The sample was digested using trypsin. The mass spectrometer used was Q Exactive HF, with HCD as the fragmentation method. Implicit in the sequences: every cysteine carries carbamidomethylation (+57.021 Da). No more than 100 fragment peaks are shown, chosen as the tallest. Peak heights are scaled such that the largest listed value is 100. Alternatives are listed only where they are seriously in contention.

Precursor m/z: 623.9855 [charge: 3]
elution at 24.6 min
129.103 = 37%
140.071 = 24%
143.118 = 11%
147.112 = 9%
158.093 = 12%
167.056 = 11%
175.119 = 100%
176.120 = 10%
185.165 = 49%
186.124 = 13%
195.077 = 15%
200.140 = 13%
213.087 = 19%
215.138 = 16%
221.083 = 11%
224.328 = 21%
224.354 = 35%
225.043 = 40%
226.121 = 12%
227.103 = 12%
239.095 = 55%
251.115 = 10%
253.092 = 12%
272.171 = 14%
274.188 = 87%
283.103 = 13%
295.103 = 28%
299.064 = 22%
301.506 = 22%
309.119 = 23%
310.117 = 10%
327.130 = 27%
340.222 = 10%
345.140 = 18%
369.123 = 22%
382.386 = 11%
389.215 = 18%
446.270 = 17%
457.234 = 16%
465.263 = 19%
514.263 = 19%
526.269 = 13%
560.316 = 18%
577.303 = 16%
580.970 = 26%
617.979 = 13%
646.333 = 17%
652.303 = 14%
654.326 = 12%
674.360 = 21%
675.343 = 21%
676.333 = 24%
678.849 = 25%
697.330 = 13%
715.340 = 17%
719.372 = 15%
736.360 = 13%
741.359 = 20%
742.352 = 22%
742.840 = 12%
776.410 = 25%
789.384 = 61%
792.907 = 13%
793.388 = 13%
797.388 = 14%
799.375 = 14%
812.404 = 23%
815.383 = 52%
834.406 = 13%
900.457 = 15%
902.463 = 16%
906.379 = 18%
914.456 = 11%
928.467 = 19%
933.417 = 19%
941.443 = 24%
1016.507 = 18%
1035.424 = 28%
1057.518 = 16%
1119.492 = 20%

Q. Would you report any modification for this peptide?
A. No, none to report.

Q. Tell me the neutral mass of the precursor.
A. 1868.935 Da [(m/z − 1.00728) × 3].

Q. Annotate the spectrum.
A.
| m/z | ion |
|---|---|
| 175.119 | y1 +R |
| 274.188 | y2 +V |
| 465.263 | y7^2+ |
| 678.849 | y11^2+ |
| 736.360 | y12^2+ +D |
| 792.907 | y13^2+ +I |
| 580.970 | y14^3+ +R |
| 514.263 | b4 |
| 715.340 | b6 +NS |
| 941.443 | b8 +PE |
| 742.352 | b12^2+ |
| 158.093 | y1-NH3 |
| 697.330 | b6-H2O |
| 617.979 | precursor-H2O^3+ |
| 176.120 | y1 iso1 |

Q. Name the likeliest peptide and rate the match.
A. {"ERIDNSPEQEREIVR": "confident"}